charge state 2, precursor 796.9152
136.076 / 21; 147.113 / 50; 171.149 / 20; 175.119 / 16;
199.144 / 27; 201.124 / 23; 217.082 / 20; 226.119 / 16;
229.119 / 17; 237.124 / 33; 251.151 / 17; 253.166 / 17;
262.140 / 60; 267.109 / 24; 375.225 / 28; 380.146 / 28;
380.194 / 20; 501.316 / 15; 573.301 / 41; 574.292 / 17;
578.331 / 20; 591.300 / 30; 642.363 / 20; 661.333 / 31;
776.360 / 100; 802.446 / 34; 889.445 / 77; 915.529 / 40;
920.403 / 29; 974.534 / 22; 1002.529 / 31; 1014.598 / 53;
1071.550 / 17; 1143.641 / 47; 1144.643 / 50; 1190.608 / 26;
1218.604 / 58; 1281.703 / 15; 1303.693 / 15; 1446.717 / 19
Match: IREFDDLISELDK (confidence 99%)
Mods: none
Molecular formula: C70H113N17O25
Share of listed intensity explained: 50%
Cleavages seen: 7 of 12
Measured neutral mass: 1591.816 Da
Fragment matches: y1 147.11, int(IS) 201.12, int(SE) 217.08, int(DL) 229.12, b2-NH3 253.17, y2 262.14, y3 375.23, y5 591.30, b5 661.33, b6 776.36, b7 889.45, a8 974.53, b8 1002.53, b9-H2O 1071.55, a10 1190.61, b10 1218.60, b12 1446.72
Probably mixed in: VVLHEVLTAELAAAR (2+), giving y1 175.12, b2 199.14, y5 501.32, b5 578.33, y8 802.45, y9 915.53, y10 1014.60, y11 1143.64

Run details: Biological source: Fusobacterium nucleatum subsp. nucleatum ATCC 23726. Sample details: strain: ATCC 23726; material: cells; genome: NZ_CP028109.1. Proteins were cut into peptides with trypsin. Tandem mass spectra were obtained on Orbitrap Fusion by means of HCD fragmentation.